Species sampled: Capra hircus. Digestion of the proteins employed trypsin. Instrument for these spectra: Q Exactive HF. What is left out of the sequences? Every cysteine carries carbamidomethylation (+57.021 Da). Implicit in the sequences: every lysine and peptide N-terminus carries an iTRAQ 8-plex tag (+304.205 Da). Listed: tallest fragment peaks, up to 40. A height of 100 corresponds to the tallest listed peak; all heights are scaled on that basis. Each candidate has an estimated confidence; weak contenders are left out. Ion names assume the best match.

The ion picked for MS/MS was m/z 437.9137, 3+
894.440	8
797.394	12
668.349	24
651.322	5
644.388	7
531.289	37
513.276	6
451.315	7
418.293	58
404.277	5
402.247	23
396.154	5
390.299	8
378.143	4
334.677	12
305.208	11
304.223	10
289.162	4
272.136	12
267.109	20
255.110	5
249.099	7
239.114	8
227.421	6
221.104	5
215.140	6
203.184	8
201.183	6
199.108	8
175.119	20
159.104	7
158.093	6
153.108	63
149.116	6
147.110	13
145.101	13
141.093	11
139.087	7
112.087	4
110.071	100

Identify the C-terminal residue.
Residue: arginine (R).

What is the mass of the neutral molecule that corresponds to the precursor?
1310.719 Da, where the mass equals 3 times (m/z − 1.00728).

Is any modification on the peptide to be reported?
No, there is none to report.

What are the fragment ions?
ion	m/z
y1	175.119
y2	289.162
y3	402.247
y4	531.289
y5	668.349
y5^2	334.677
y6	797.394
y7	894.440
b1	418.293
b3	644.388
y1-NH3	158.093
y2-NH3	272.136
y4-H2O	513.276
y5-NH3	651.322
a1	390.299
internal EH-CO	239.114
internal EH-H2O	249.099
internal EH	267.109
internal EHE-H2O	378.143
internal EHE	396.154
immonium H	110.071
immonium R-NH3	112.087

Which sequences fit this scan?
1. LPEHEINR - very high, 99%

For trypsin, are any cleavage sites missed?
No, none.

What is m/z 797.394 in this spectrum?
That peak, m/z 797.394, is y6: the last 6 residues (EHEINR), charge 1+.

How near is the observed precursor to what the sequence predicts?
theoretical_mz=437.9156; error=-4.3 ppm.